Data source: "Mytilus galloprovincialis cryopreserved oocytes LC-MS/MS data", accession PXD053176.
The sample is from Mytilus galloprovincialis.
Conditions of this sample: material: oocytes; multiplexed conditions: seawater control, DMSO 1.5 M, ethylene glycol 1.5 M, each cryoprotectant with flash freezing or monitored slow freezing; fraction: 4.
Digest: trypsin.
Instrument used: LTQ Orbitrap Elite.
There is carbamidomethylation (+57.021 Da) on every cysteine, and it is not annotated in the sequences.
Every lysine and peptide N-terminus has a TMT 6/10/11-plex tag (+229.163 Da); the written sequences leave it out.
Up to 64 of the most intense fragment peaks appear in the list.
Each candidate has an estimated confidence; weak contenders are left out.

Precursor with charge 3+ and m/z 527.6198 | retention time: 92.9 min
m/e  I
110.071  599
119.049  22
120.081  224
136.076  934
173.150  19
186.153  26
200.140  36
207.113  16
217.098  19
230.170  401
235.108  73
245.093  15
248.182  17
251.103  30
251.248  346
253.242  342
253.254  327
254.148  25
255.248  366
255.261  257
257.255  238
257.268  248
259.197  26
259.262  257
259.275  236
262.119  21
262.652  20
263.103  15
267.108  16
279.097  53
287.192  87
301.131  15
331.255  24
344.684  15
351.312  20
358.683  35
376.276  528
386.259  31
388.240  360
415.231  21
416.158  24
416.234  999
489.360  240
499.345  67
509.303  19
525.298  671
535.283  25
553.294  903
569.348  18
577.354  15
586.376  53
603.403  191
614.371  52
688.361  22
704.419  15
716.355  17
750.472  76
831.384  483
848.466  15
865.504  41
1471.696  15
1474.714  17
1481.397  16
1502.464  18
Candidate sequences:
  GEHYDFNIK - very high
Calculated mass: 1579.8400 Da
Precursor error: -1.6 ppm
Share of listed intensity explained: 69%
Cleavages seen: 8 of 8
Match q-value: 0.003
Specificity: one end was not made by the enzyme
Interpreted peaks: 416.234 is b_2 | 136.076 is immonium Y | 553.294 is b_3 | 525.298 is a_3 | 110.071 is immonium H | 376.276 is y_1 | 831.384 is b_5 | 230.170 is tag ion | 388.240 is a_2 | 489.360 is y_2 | 120.081 is immonium F | 603.403 is y_3 | 287.192 is b_1 | 750.472 is y_4 | 235.108 is int DF-CO | 586.376 is y_3-NH3 | 279.097 is int YD | 865.504 is y_5 | 358.683 is b_4^2 | 251.103 is int YD-CO | 259.197 is a_1 | 535.283 is b_3-H2O | 416.158 is int HYD | 688.361 is a_4 | 262.119 is int FN | 716.355 is b_4 | 267.108 is int EH | 301.131 is int HY | 263.103 is int DF | 848.466 is y_5-NH3